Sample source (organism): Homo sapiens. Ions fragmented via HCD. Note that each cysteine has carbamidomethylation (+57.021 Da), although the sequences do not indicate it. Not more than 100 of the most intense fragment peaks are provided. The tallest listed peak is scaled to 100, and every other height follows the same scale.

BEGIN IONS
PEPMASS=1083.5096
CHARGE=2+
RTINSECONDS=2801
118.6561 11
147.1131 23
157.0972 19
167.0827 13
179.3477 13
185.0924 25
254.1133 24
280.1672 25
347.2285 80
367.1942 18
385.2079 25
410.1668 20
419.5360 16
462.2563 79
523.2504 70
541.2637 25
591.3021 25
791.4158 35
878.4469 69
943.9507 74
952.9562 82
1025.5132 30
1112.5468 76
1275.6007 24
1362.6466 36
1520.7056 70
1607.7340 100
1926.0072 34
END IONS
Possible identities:
* SSSPSLSGTSYSFSSLEN(deam)TVK - 99%
Elemental formula: C92H144N22O38; Precursor mass error: +1.6 ppm; Neutral mass: 2165.005 Da
Fragment matches: 1607.7340 [y15] | 952.9562 [y18 2+] | 347.2285 [y3] | 462.2563 [y4] | 1112.5468 [y10] | 943.9507 [y18-H2O 2+] | 1520.7056 [y14] | 878.4469 [y8] | 1362.6466 [y12] | 791.4158 [y7] | 1025.5132 [y9] | 385.2079 [int SPSL] | 185.0924 [int SP] | 541.2637 [b6-H2O] | 591.3021 [y5] | 1275.6007 [y11] | 147.1131 [y1] | 157.0972 [int SP-CO] | 167.0827 [int SP-H2O]